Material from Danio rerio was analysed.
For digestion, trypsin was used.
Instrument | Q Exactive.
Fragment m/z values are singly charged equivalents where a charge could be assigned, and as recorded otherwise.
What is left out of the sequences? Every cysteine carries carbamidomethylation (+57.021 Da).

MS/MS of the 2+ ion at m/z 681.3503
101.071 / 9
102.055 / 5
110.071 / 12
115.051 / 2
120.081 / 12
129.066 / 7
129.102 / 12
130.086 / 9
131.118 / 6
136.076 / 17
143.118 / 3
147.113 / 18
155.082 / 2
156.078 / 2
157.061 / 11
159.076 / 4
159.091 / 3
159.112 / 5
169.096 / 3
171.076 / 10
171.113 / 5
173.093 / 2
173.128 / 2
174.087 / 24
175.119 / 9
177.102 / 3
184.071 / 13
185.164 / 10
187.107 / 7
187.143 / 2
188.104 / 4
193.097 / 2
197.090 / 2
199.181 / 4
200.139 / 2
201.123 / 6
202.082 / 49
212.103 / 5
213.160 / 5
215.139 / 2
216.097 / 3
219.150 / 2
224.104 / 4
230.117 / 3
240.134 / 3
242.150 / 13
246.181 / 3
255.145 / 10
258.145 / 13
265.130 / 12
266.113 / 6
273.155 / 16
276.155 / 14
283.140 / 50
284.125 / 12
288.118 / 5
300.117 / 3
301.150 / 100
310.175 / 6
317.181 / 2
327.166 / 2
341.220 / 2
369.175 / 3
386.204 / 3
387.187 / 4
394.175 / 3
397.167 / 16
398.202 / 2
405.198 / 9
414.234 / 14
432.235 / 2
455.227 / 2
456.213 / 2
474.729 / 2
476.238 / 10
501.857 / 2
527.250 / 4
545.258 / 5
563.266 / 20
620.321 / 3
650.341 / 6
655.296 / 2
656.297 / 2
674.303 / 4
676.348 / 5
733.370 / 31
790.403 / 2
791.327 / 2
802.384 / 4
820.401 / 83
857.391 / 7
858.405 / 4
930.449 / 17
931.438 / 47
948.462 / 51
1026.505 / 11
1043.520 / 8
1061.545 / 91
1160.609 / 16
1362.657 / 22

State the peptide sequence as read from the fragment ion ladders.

Since the precursor at m/z 681.3503 has charge 2+, its neutral mass is 1360.686 Da.

y series read C-terminus first; origin at water plus a proton (19.018):
y1 147.113: +128.095 = K
y2 276.155: +129.042 = E
y3 405.198: +129.043 = E
y4 476.238: +71.040 = A
y5 563.266: +87.028 = S
y6 676.348: +113.082 = L/I
y7 733.370: +57.022 = G
y8 820.401: +87.031 = S
y9 948.462: +128.061 = Q
y10 1061.545: +113.083 = L/I
y11 1160.609: +99.064 = V
Final y -> MH+: 201.08 = a gap consistent with N + S

b series, N-terminal end first, starting from the mass of a proton (1.007):
b2 202.082: +201.075 = a gap consistent with N + S
b3 301.150: +99.068 = V
b4 414.234: +113.084 = L/I

Together the steps give [201.075]VLQSGLSAEEK, with each open stretch written as its mass. Any L could be I.

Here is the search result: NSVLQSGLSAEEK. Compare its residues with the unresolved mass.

201.075: NS, 201.075 by calculation
The whole peptide comes to 1360.683 Da, against 1360.686 measured.

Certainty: 99%
Assigned peaks: Q immonium at 101.071 | E immonium at 102.055 | y1-H2O at 129.102 | y1-NH3 at 130.086 | int GL-CO at 143.118 | y1 at 147.113 | int SA at 159.076 | int SV-CO at 159.112 | int SV-H2O at 169.096 | int GL at 171.113 | int LS-CO at 173.128 | a2 at 174.087 | b2-H2O at 184.071 | int VL-CO at 185.164 | int SV at 187.107 | int QS-CO at 188.104 | int LS at 201.123 | b2 at 202.082 | int VL at 213.160 | int QS at 216.097 | int LQ at 242.150 | y2-H2O at 258.145 | a3 at 273.155 | y2 at 276.155 | b3-H2O at 283.140 | b3-NH3 at 284.125 | int SAE at 288.118 | b3 at 301.150 | int VLQ at 341.220 | int LQSG at 386.204 | y3-H2O at 387.187 | y3 at 405.198 | b4 at 414.234 | y9++ at 474.729 | y4 at 476.238 | y5-H2O at 545.258 | y5 at 563.266 | y6 at 676.348 | y7 at 733.370 | y8 at 820.401 | y9-H2O at 930.449 | y9-NH3 at 931.438 | y9 at 948.462 | y10 at 1061.545 | y11 at 1160.609